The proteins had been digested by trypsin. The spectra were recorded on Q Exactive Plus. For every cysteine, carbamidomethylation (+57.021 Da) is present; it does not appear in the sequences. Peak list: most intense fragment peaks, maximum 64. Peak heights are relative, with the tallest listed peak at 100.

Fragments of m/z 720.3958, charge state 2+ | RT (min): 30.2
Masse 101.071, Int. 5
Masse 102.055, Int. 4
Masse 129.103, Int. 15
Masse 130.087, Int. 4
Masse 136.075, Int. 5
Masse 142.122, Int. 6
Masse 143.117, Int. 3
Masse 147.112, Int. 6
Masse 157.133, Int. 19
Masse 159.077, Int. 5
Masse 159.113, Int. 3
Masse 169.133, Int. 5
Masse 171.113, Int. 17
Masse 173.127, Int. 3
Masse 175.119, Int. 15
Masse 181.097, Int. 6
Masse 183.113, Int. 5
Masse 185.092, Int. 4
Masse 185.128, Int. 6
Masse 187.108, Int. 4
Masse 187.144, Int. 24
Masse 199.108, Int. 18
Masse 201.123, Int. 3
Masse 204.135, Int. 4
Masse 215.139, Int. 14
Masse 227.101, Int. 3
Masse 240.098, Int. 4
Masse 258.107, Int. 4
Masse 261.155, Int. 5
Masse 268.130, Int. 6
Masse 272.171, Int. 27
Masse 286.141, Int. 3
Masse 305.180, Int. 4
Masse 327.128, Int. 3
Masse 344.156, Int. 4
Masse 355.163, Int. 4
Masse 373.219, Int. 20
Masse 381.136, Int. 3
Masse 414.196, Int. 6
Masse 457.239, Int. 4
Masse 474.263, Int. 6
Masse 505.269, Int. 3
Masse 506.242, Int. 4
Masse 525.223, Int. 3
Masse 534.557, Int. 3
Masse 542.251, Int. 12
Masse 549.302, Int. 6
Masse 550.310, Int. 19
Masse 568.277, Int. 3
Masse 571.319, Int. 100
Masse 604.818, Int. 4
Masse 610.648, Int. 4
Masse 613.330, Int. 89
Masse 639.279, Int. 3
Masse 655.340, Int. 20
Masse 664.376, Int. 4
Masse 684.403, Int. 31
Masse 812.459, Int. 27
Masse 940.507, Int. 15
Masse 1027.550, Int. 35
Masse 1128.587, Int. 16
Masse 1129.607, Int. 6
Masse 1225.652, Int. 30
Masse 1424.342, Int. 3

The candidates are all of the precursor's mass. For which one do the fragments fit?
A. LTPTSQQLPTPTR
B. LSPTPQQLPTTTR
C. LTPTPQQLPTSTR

Answer: A
b and y ions matched: 10 for A, 2 for B and 6 for C.

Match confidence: 99%
Ions assigned: {"y(5)": 571.32, "y(11)^2": 613.33, "y(9)": 1027.55, "y(6)": 684.40, "y(11)": 1225.65, "y(7)": 812.46, "a(2)": 187.14, "y(12)-17^2": 655.34, "y(3)": 373.22, "internal TP": 199.11, "internal TP-28": 171.11, "y(1)": 175.12, "b(2)": 215.14, "y(4)": 474.26, "internal PTS-18": 268.13, "internal PTSQ": 414.20, "internal TP-18": 181.10, "imm(Q)": 101.07, "internal SQQ": 344.16, "y(11)-17^2": 604.82, "y(4)-17": 457.24, "y(9)-18^2": 505.27, "internal PTS": 286.14}